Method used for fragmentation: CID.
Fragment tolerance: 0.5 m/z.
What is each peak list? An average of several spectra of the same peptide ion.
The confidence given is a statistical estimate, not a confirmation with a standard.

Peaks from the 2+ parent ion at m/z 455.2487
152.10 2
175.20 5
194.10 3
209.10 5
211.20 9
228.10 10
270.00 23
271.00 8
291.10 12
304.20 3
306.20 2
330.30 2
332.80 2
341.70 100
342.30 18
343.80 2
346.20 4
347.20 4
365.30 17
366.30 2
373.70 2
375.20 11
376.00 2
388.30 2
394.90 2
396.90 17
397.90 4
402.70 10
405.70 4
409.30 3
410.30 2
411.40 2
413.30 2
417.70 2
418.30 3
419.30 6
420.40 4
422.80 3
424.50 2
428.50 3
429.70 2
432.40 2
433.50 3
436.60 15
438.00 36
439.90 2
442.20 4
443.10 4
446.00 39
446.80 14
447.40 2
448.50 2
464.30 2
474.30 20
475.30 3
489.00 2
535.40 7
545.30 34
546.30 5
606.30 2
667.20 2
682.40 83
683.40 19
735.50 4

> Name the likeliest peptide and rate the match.
1. VQHAVAER (firm, 99%)

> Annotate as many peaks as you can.
341.70 y6 2+, 682.40 y6, 446.00 precursor-H2O 2+, 545.30 y5, 474.30 y4, 683.40 y6 13C, 365.30 b3, 396.90 y7-H2O 2+, 375.20 y3, 228.10 b2, 211.20 b2-NH3, 535.40 b5, 419.30 b4-NH3, 546.30 y5 13C, 175.20 y1, 347.20 b3-H2O, 735.50 b7, 405.70 y7 2+, 418.30 b4-H2O, 475.30 y4 13C, 304.20 y2, 606.30 b6, 366.30 b3 13C

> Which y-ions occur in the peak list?
y1, y2, y3, y4, y5, y6 and y7.

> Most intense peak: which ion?
The peak at m/z 341.70 is assigned to y6 2+, which represents the last 6 residues (HAVAER), charge 2+.

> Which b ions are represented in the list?
b2, b3, b5, b6 and b7.